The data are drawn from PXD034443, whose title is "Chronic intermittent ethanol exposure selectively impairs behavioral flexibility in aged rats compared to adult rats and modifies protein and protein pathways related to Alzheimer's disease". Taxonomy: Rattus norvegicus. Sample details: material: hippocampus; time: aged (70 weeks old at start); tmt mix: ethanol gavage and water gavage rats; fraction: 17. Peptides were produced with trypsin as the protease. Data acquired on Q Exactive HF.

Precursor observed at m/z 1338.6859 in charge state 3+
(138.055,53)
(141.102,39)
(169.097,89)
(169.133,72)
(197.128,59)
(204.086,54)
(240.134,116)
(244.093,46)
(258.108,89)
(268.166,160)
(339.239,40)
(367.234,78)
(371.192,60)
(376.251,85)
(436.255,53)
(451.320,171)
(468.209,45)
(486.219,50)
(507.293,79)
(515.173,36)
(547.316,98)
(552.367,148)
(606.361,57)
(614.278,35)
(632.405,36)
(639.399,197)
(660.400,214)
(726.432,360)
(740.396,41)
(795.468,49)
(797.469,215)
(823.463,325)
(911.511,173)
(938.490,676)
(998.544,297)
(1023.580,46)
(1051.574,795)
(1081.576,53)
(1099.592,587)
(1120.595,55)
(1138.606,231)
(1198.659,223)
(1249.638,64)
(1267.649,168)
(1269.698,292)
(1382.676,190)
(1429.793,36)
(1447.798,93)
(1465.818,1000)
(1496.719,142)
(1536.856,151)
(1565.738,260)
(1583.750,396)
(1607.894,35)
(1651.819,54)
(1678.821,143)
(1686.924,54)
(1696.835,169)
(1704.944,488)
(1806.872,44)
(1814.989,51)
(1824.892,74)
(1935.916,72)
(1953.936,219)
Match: (tmtpro)-AGNLYDISEDNSLQELDQPAAPVAVTSNASSTK(tmtpro)
Reliability: almost certain, 99%
Molecular formula: C159[13C]14H279N41[15N]4O63; Calculated monoisotopic mass: 4013.0362 Da; Precursor mass error: -0.1 ppm; Matched intensity: 96%; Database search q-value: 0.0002; From protein: Glutamate receptor ionotropic, NMDA 2B (Grin2b, Q00960); Location: 1248-1280; Species: Rattus norvegicus; Order not fixed by the main ion series: G2-N3, L16-Q18, P22-V23
Assigned peaks:
141.10 int(PA-CO)
169.10 int(PA)
169.13 int(PV-CO)
197.13 int(PV)
240.13 int(PAA)
244.09 int(DQ)
258.11 int(QE)
268.17 int(APV)
367.23 int(PVAV)
371.19 int(LQE)
376.25 b1+
436.26 int(PAAPV)
451.32 y1+
486.22 int(QELD)
507.29 int(PAAPVA)
547.32 b3+
552.37 y2+
632.41 a4+
639.40 y3+
660.40 b4+
726.43 y4+
795.47 a5+
797.47 y5+
823.46 b5+
911.51 y6+
938.49 b6+
998.54 y7+
1023.58 a7+
1051.57 b7+
1081.58 y8-H2O+
1099.59 y8+
1120.60 b8-H2O+
1138.61 b8+
1198.66 y9+
1249.64 b9-H2O+
1267.65 b9+
1269.70 y10+
1382.68 b10+
1447.80 y12-H2O+
1465.82 y12+
1496.72 b11+
1536.86 y13+
1565.74 b12-H2O+
1583.75 b12+
1607.89 y14+
1678.82 b13-H2O+
1686.92 y15-H2O+
1696.84 b13+
1704.94 y15+
1806.87 b14-H2O+
1814.99 y16-H2O+
1824.89 b14+
1935.92 b15-H2O+
1953.94 b15+